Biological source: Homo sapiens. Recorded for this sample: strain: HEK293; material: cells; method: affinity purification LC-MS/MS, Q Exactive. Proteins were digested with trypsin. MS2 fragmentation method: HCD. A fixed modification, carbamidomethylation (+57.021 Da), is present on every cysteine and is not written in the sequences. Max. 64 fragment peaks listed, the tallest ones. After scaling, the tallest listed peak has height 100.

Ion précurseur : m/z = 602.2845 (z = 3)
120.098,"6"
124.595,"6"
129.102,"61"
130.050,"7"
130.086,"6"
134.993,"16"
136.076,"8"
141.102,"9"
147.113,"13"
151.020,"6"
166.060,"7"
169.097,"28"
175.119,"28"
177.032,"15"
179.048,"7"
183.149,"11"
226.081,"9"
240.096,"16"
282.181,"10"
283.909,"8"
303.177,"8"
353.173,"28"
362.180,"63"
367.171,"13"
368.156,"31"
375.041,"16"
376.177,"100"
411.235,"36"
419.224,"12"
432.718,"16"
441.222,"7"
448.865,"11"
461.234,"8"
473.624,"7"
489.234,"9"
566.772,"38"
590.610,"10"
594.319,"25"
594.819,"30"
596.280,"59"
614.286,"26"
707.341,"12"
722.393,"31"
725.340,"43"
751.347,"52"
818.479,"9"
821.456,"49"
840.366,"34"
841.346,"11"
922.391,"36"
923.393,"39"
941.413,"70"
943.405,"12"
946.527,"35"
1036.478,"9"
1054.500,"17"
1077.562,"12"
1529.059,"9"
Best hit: EERQAHLTN(deam)QYMQR
Reliability: secure
Modified residues: deamidation on N9 | Molecular formula: C74H117N25O26S | Monoisotopic mass: 1803.8322 Da | Precursor error: -0.3 ppm | Precursor neutral mass: 1803.832 Da
Ions assigned:
376.177: b6++
941.413: y7
596.280: y9++
751.347: b6
725.340: y5
923.393: y7-H2O
840.366: y6
175.119: y1
614.286: b5
1054.500: y8
432.718: b7++
367.171: b6-H2O++
1036.478: y8-H2O
136.076: imm(Y)
303.177: y2